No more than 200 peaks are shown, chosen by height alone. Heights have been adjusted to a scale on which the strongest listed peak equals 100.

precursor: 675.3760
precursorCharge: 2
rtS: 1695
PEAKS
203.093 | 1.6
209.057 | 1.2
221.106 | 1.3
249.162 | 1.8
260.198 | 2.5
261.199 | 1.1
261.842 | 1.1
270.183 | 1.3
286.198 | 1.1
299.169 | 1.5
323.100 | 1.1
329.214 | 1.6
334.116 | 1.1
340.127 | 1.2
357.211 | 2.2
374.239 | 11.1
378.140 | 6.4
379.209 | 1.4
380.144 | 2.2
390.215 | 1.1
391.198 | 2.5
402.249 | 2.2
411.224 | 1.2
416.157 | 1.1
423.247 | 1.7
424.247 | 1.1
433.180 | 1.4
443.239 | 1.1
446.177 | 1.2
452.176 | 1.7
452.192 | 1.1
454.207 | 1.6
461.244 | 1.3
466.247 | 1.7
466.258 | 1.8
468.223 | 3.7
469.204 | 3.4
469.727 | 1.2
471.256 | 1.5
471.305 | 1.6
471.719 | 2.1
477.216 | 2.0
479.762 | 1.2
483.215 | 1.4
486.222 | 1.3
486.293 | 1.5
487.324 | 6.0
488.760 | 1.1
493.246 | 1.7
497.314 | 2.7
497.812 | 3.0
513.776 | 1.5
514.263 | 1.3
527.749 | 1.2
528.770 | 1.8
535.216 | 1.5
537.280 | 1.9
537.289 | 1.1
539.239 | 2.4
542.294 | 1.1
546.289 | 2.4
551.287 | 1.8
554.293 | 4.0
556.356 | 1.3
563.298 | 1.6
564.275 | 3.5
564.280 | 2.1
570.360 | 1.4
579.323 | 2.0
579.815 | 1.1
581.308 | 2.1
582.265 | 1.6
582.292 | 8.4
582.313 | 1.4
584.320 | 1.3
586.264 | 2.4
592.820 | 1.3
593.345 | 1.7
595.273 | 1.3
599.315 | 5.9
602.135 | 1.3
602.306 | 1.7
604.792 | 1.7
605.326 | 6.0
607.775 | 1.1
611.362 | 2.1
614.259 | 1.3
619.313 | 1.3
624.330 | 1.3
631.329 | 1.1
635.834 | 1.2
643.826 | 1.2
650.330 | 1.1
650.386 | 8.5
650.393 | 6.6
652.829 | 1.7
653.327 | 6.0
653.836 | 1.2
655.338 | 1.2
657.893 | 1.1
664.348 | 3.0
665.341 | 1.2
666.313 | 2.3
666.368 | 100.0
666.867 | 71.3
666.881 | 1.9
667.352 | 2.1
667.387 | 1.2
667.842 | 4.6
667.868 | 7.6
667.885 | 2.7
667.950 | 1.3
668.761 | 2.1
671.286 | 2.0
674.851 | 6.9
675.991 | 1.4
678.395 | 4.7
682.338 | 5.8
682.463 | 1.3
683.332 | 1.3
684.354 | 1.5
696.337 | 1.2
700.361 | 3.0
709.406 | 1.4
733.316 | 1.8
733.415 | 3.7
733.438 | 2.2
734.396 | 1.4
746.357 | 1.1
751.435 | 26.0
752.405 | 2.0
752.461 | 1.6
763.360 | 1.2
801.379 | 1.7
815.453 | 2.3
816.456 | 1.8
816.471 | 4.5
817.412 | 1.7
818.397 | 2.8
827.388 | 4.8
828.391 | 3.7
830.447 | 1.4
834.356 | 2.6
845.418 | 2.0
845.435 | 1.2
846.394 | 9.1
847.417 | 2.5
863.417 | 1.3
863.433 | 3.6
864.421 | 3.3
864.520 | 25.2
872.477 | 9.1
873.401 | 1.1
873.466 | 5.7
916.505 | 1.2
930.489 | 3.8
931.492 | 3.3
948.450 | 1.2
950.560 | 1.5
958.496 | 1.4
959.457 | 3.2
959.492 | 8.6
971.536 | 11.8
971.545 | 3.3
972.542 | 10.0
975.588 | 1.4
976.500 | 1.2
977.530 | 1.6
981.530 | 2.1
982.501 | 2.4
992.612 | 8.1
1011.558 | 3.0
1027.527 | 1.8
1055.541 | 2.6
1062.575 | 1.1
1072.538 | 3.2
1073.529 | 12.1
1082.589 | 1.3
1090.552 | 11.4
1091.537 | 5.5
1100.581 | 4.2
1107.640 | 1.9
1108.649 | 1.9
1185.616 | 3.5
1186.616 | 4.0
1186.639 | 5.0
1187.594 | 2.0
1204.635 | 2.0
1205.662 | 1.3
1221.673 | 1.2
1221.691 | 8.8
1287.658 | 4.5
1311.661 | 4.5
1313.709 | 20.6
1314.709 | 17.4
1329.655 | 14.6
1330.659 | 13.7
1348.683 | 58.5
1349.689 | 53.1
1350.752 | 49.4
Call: QNDKLTYINIK
Confidence: 99%
Modified residues: none; Error: +1.8 ppm; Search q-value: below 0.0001; Source protein: Peptidase M12A domain-containing protein (D1632_10425, A0A3M7LB54); Location: 445-455; Observed mass: 1348.737 Da
Identified fragments: 260.198 y2; 374.239 y3; 487.324 y4; 650.386 y5; 751.435 y6; 864.520 y7; 992.612 y8; 1107.640 y9; 1221.691 y10; 599.315 b5; 700.361 b6; 863.433 b7; 976.500 b8; 488.760 b8(2+); 1090.552 b9; 357.211 y3-17; 975.588 y8-17; 340.127 b3-18; 468.223 b4-18; 469.204 b4-17; 581.308 b5-18; 582.292 b5-17; 683.332 b6-17; 845.418 b7-18; 846.394 b7-17; 958.496 b8-18; 959.492 b8-17; 1072.538 b9-18; 1073.529 b9-17; 1185.616 b10-18; 1186.616 b10-17; 666.368 prec-18(2+); 391.198 YIN internal; 471.256 NDKL internal; 582.313 b5-18 M+1; 666.867 prec-18(2+) M+1; 1108.649 y9 M+1

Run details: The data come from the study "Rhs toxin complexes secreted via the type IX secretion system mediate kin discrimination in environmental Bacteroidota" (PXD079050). Species of origin: Chryseobacterium nematophagum. Sample details: material: culture supernatant (secreted proteins); genotype: wild type; time: overnight culture; extract: TCA precipitation. Digestion of the proteins employed trypsin. MS used: timsTOF HT.